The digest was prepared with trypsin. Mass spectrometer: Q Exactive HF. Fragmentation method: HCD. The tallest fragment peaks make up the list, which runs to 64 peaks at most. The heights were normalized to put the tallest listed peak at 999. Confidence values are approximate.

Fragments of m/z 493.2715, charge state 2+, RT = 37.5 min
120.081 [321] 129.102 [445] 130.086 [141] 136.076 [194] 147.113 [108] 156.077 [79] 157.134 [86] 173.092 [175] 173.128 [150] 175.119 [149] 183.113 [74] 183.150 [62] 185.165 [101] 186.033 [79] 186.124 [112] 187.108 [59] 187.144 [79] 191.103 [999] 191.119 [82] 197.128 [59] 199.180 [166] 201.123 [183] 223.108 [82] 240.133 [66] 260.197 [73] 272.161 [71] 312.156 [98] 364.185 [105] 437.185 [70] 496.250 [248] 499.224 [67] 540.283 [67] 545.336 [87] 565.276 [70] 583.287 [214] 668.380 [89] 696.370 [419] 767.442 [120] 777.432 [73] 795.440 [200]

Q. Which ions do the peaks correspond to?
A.
- 120.081: immonium F
- 136.076: immonium Y
- 173.092: y2-H2O
- 173.128: int VT-CO
- 183.113: int VT-H2O
- 186.124: b2
- 191.103: y2
- 201.123: int VT
- 272.161: y3-H2O
- 364.185: int SYL
- 565.276: b5-H2O
- 583.287: b5
- 668.380: a6
- 696.370: b6
- 767.442: a7
- 777.432: b7-H2O
- 795.440: b7

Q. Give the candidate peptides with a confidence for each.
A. KGFSYLVTA (confidence 0.98)

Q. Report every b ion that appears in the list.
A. b2, b5, b6 and b7.

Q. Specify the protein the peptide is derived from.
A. Cytochrome b-c1 complex subunit Rieske, mitochondrial (Uqcrfs1, Q9CR68), residues 111 to 119.